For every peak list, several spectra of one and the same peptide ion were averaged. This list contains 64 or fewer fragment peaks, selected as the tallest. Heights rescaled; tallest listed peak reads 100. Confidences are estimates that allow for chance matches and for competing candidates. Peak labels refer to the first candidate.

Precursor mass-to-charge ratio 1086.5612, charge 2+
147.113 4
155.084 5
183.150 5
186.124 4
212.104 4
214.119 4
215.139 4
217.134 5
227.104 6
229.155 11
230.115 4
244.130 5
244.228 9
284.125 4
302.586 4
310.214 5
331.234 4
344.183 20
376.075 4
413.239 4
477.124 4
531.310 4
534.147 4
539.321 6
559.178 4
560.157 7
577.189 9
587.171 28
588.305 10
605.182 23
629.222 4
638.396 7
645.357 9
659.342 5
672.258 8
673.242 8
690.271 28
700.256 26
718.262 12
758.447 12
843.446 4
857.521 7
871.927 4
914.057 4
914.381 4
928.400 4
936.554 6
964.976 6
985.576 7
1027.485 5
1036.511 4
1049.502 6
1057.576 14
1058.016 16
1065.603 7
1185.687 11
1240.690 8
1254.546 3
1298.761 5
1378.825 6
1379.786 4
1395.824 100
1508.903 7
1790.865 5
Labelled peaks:
147.113 → y1
331.234 → y3
531.310 → y5
645.357 → y6
758.447 → y7
857.521 → y8
985.576 → y9
1185.687 → y11
1298.761 → y12
1395.824 → y13
1508.903 → y14
230.115 → b3
212.104 → b3-18
310.214 → internal PLV
539.321 → internal PLVTQ
638.396 → internal PLVTQV
Top hit: AGTGC[+57.0215]GGCIPLVTQVLNAELAK
Confidence: firm, 99%
Elemental formula: C92H158N26O30S2; Calculated monoisotopic mass: 2171.1079 Da; Matched intensity: 34%; Bonds covered: 12 of 21; From protein: Nitrite reductase (NADH) large subunit (nirB, P08201); Protein positions: 455-476; Species: Escherichia coli; Residues whose order the peaks leave open: A1-T3, G4-C8, V12-T13, A18-E19, L20-A21

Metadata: Sample source (organism): Escherichia coli. Fragmentation used: HCD.